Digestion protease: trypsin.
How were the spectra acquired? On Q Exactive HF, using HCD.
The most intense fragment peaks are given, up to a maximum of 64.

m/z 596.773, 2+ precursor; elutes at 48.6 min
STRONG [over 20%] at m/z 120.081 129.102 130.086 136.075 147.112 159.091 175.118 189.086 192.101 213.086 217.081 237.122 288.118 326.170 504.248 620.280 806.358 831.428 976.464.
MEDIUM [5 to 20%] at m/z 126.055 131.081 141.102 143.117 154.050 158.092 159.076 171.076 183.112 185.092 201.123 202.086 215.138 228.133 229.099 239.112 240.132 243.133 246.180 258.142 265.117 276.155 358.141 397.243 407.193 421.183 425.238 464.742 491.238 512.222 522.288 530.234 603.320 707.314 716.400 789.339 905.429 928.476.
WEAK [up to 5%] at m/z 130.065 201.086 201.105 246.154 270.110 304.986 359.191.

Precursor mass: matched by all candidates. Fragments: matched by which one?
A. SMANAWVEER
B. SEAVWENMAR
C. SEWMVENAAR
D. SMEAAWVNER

It's B: SEAVWENMAR. Matched b and y ions by option: 1 for A, 9 for B, 4 for C and 1 for D.

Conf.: secure
Fragment assignments:
175.118,y1
246.154,y2
491.238,y4
620.280,y5
806.358,y6
905.429,y7
976.464,y8
217.081,b2
288.118,b3
158.092,y1-NH3
789.339,y6-NH3
270.110,b3-H2O
189.086,a2
159.091,immonium W
Another precursor seems to contribute: YTPDIVPMEK (2+), giving y1 147.112, b2 265.117, y2 276.155, y3 407.193, y4 504.248, y6 716.400, y7 831.428, y8 928.476